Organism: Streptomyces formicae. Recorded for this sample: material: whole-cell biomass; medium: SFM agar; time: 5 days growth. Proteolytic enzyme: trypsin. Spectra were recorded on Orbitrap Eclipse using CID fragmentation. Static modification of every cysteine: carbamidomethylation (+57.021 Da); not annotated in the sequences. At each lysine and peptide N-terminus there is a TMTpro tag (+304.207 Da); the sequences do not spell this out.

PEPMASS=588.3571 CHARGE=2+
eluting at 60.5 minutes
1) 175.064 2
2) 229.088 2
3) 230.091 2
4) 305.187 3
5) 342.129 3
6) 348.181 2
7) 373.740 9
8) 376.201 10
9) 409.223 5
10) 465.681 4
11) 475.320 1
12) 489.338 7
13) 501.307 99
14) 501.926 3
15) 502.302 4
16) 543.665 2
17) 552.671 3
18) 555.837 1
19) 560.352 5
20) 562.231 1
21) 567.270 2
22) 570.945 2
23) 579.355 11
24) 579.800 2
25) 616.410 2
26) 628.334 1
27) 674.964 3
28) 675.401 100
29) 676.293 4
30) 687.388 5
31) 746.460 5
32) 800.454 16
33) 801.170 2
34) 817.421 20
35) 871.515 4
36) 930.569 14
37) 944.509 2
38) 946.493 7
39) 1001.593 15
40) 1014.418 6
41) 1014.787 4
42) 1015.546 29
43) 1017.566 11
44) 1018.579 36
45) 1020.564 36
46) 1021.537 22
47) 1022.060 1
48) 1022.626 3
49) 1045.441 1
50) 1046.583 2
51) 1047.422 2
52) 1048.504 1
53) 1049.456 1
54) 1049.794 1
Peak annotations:
501.307 y5
687.388 y7 +AD
800.454 y8 +L
489.338 b2 +AL
560.352 b3 +A
675.401 b4 +D
746.460 b5 +A
930.569 b7 +AL
1001.593 b8 +A
579.355 p-H2O²⁺
502.302 y5+i
Call: ALADAALAR (secure, 99%)
PTMs: only the fixed ones | Molecular formula: C45[13C]7H91N13[15N]2O15 | Monoisotopic mass: 1174.6995 Da | Mass error: +0.2 ppm | Share of listed intensity explained: 52% | Observed mass: 1174.700 Da | Order taken from the database: A6-L7